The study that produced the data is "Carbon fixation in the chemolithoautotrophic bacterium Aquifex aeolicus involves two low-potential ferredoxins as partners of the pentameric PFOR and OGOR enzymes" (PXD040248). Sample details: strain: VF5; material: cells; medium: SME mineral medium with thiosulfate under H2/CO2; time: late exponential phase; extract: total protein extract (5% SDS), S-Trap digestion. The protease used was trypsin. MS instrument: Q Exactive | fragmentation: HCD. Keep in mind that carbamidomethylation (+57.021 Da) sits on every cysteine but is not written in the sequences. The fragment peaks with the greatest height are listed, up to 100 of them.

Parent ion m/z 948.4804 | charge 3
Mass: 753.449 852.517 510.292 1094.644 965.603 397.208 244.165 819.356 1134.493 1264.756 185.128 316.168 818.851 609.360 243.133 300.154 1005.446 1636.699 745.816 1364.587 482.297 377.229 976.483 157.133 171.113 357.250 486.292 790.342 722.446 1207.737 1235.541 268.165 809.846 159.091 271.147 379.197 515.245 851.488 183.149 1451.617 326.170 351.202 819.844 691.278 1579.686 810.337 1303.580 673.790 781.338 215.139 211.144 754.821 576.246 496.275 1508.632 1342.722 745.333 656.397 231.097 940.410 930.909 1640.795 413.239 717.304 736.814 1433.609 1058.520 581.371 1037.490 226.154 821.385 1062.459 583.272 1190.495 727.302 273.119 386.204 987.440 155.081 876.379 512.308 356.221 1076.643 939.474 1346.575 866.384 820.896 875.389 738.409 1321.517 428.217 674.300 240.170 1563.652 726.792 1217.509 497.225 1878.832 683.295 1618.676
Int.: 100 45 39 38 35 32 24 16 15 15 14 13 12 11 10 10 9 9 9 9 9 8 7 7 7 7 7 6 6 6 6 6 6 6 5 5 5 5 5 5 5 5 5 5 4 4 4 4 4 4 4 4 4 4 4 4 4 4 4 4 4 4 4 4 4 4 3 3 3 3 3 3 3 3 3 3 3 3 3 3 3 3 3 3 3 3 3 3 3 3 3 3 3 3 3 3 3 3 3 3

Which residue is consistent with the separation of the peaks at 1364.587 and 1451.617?
A gap of 87.030 fits serine (S), residue mass 87.032.

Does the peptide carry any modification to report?
No reportable modification.

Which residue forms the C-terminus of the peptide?
Lysine, written K.

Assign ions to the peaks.
244.17 is y2; 357.25 is y3; 486.29 is y4; 656.40 is y6; 753.45 is y7; 377.23 is y7 2+; 852.52 is y8; 965.60 is y9; 1094.64 is y10; 1207.74 is y11; 1264.76 is y12; 185.13 is b2; 316.17 is b3; 576.25 is b5; 691.28 is b6; 1005.45 is b8; 1134.49 is b9; 1235.54 is b10; 1364.59 is b11; 1451.62 is b12; 1508.63 is b13; 754.82 is b13 2+; 1579.69 is b14; 790.34 is b14 2+; 1636.70 is b15; 818.85 is b15 2+; 875.39 is b16 2+; 1878.83 is b17; 226.15 is y2-H2O; 581.37 is y5-H2O; 1076.64 is y10-H2O; 987.44 is b8-H2O; 1346.58 is b11-H2O; 673.79 is b11-H2O 2+; 1433.61 is b12-H2O; 717.30 is b12-H2O 2+; 745.82 is b13-H2O 2+; 781.34 is b14-H2O 2+; 1618.68 is b15-H2O; 809.85 is b15-H2O 2+; 810.34 is b15-NH3 2+; 866.38 is b16-H2O 2+; 930.91 is b17-H2O 2+; 157.13 is a2; 155.08 is internal PG; 171.11 is internal GL; 183.15 is internal IP-CO; 211.14 is internal IP; 215.14 is internal LE-CO; 231.10 is internal ET; 243.13 is internal LE; 268.17 is internal PGI; 273.12 is internal SGAG; 300.15 is internal GLE; 397.21 is internal PGIE; 413.24 is internal GLEI; 510.29 is internal PGIEI; 159.09 is immonium W; 819.36 is b15 2+ 13C

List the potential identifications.
LAMMEDKWETESGAGLEIVPGIEIPK (firm, 99%)

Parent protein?
Cytochrome oxidase d subunit I (cydA, O67370), residues 254 to 279.

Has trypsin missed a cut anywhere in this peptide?
Missed cleavage count: 1; located after K7.